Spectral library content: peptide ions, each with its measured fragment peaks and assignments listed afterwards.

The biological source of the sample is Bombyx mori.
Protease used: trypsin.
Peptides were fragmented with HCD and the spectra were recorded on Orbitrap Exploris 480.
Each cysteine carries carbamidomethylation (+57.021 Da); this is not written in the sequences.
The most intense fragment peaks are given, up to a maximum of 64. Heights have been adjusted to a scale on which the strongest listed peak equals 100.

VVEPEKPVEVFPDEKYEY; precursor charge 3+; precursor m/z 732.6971
171.150	14	a2
175.120	3	?
182.081	2	y1
185.165	2	?
199.109	5	?
199.145	8	b2
199.180	2	?
200.140	3	?
201.124	2	?
213.088	2	?
227.103	2	?
228.135	4	?
230.151	2	?
233.165	7	?
240.135	4	?
242.151	2	?
248.162	4	?
258.146	3	?
261.160	8	?
293.114	2	y2-H2O
299.172	3	?
327.206	8	?
328.189	2	b3
342.132	3	?
345.214	100	?
355.198	3	?
389.219	13	?
455.263	10	?
456.245	17	?
470.225	4	?
472.206	5	y7 2+
473.275	8	?
476.263	6	?
586.361	2	?
602.282	2	y4
615.281	2	?
633.287	4	?
680.364	3	?
688.420	2	?
698.393	1	?
704.415	3	?
715.419	4	?
716.398	5	?
762.332	4	?
779.431	4	b7
810.409	2	?
846.345	2	y6
888.446	2	?
891.467	2	?
908.475	2	?
926.506	2	?
943.407	7	y7
1007.540	3	b9
1008.525	1	?
1051.509	2	?
1052.503	3	?
1090.484	2	y8
1106.612	3	b10
1138.572	2	?
1164.591	2	?
1165.591	2	?
1236.625	3	?
1239.624	2	?
1514.714	2	y12
Est. probability: 99%